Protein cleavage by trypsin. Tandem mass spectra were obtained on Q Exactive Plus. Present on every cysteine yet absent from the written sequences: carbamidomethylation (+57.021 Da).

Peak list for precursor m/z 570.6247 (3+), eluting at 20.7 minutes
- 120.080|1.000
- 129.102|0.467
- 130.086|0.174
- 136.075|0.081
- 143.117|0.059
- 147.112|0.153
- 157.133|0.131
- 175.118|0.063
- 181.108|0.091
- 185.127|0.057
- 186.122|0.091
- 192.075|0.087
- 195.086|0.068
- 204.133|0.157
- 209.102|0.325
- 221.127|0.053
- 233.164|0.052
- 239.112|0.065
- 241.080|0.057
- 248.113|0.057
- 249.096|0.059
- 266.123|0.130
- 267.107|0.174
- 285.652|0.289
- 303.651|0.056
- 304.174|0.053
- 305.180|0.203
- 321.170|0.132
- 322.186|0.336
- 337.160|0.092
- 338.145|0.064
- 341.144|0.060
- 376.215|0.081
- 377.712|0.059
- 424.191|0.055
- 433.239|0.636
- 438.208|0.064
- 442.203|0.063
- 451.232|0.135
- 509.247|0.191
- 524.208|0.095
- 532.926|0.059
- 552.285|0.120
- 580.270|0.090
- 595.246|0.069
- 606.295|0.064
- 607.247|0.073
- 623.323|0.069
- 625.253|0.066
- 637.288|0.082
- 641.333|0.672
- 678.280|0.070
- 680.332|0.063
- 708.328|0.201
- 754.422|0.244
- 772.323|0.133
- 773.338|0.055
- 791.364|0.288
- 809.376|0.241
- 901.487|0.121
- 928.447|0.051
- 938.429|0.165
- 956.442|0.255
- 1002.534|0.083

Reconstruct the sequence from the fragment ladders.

Neutral mass 1708.852 Da (precursor m/z 570.6247, 3+).

y ladder (C-terminus first), start = water + proton (19.018):
y1 147.112: +128.094 = K
y2 204.133: +57.021 = G
y3 305.180: +101.047 = T
y4 376.215: +71.035 = A
y5 433.239: +57.024 = G
y7 641.333: +208.094 = maybe A + H; order not shown
y8 754.422: +113.089 = L/I
y9 901.487: +147.065 = F
y10 1002.534: +101.047 = T
Going from the last y ion to the whole peptide (MH+): 707.33 = an unread stretch

b series, N-terminal end first, starting from the mass of a proton (1.007):
b2 185.127: +184.120 = maybe A + L/I; order not shown
b3 322.186: +137.059 = H
b4 451.232: +129.046 = E
b5 580.270: +129.038 = E
b6 637.288: +57.018 = G
b7 708.328: +71.040 = A
b8 809.376: +101.048 = T
b9 956.442: +147.066 = F

Putting the steps together: {184.120}HEEGATFL{208.094}GATGK. This is not a full sequence. Mass does not tell L from I, so L stands for either.

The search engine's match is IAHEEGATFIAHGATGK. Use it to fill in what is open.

184.120 Da is IA, whose residues add up to 184.121.
208.094 Da is AH, whose residues add up to 208.096.
The whole peptide comes to 1708.853 Da, against 1708.852 measured.

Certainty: 0.99
Fragment assignments:
* 120.080 = F immonium
* 129.102 = y1-H2O
* 130.086 = y1-NH3
* 147.112 = y1
* 157.133 = a2
* 181.108 = AH-CO internal
* 185.127 = b2
* 186.122 = y2-H2O
* 195.086 = HG internal
* 204.133 = y2
* 209.102 = AH internal
* 239.112 = HE-CO internal
* 249.096 = HE-H2O internal
* 266.123 = AHG internal
* 267.107 = HE internal
* 285.652 = y6 2+
* 304.174 = b3-H2O
* 305.180 = y3
* 321.170 = y7 2+
* 322.186 = b3
* 337.160 = AHGA internal
* 338.145 = AHE internal
* 376.215 = y4
* 377.712 = y8 2+
* 433.239 = y5
* 451.232 = b4
* 509.247 = y15 3+
* 532.926 = y16 3+
* 552.285 = y6-H2O
* 580.270 = b5
* 623.323 = y7-H2O
* 637.288 = b6
* 641.333 = y7
* 680.332 = a7
* 708.328 = b7
* 754.422 = y8
* 791.364 = b8-H2O
* 809.376 = b8
* 901.487 = y9
* 928.447 = a9
* 938.429 = b9-H2O
* 956.442 = b9
* 1002.534 = y10